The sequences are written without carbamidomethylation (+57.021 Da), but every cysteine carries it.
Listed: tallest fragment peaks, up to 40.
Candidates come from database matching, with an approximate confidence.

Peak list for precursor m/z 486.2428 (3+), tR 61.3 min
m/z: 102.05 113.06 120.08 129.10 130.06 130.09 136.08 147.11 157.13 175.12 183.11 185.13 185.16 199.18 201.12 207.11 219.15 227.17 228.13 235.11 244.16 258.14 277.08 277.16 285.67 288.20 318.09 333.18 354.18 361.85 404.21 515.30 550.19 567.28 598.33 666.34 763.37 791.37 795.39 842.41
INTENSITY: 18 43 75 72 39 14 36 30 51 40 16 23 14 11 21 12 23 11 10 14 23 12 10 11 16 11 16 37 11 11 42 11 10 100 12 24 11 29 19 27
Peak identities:
* 147.11 = y1 +K
* 333.18 = y3 +GE
* 404.21 = y4 +A
* 567.28 = y5 +Y
* 666.34 = y6 +V
* 795.39 = y7 +E
* 515.30 = b4
* 791.37 = b6 +M(ox)E
* 129.10 = y1-H2O
* 130.09 = y1-NH3
* 258.14 = y2-H2O
* 598.33 = b5-CH4SO
* 763.37 = a6
* 550.19 = int SWM(ox)E
* 102.05 = imm. E
* 136.08 = imm. Y
Proposed peptide: KISWM(ox)EVYAGEK, probability 99%
Mods: oxidation on M5
Formula: C66H101N15O20S
Theoretical neutral mass: 1455.7068 Da
Mass error: -0.2 ppm
Share of listed intensity explained: 47%
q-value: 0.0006

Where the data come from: Proteins were subjected to digestion with trypsin. The spectra were recorded on Q Exactive HF.